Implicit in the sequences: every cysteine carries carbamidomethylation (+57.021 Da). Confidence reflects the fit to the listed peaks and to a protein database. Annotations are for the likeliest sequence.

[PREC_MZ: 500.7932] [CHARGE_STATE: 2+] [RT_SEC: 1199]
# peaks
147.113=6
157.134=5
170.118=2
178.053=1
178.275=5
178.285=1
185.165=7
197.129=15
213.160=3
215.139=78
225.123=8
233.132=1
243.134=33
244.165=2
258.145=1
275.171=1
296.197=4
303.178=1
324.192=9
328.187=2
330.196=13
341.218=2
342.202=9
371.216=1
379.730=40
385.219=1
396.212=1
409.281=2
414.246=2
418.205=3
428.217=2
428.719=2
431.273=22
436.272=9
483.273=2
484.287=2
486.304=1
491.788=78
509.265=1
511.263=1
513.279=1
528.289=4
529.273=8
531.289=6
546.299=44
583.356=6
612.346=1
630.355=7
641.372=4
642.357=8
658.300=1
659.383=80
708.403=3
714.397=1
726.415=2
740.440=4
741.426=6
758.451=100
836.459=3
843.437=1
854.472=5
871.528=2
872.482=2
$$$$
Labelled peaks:
| m/z | ion |
|---|---|
| 147.113 | y1 +K |
| 275.171 | y2 +Q |
| 431.273 | y3 +R |
| 546.299 | y4 +D |
| 659.383 | y5 +I |
| 330.196 | y5^2+ |
| 758.451 | y6 +V |
| 379.730 | y6^2+ |
| 871.528 | y7 +I |
| 436.272 | y7^2+ |
| 243.134 | b2 +EI |
| 342.202 | b3 +V |
| 726.415 | b6 +IDR |
| 854.472 | b7 +Q |
| 258.145 | y2-NH3 |
| 414.246 | y3-NH3 |
| 528.289 | y4-H2O |
| 529.273 | y4-NH3 |
| 641.372 | y5-H2O |
| 642.357 | y5-NH3 |
| 740.440 | y6-H2O |
| 741.426 | y6-NH3 |
| 371.216 | y6-NH3^2+ |
| 225.123 | b2-H2O |
| 324.192 | b3-H2O |
| 708.403 | b6-H2O |
| 836.459 | b7-H2O |
| 215.139 | a2 |
| 491.788 | parent-H2O^2+ |
| 185.165 | internal IV-CO |
| 213.160 | internal IV |
| 328.187 | internal VID |
| 385.219 | internal IDR |
| 484.287 | internal VIDR |
| 513.279 | internal IDRQ |
Proposed sequence: EIVIDRQK 0.99
Chemical formula: C43H77N13O14 | Precursor mass error: +0.6 ppm | Share of listed intensity explained: 88% | Backbone bonds with an ion: 7 of 7 | Order taken from the database: none

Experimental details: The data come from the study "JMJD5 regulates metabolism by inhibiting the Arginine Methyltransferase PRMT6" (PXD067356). Organisms in this study: Homo sapiens and Mus musculus. Conditions of this sample: genotype: JMJD5 catalytically dead mutant. The digestion used trypsin. MS instrument: Orbitrap Fusion Lumos | fragmentation: HCD.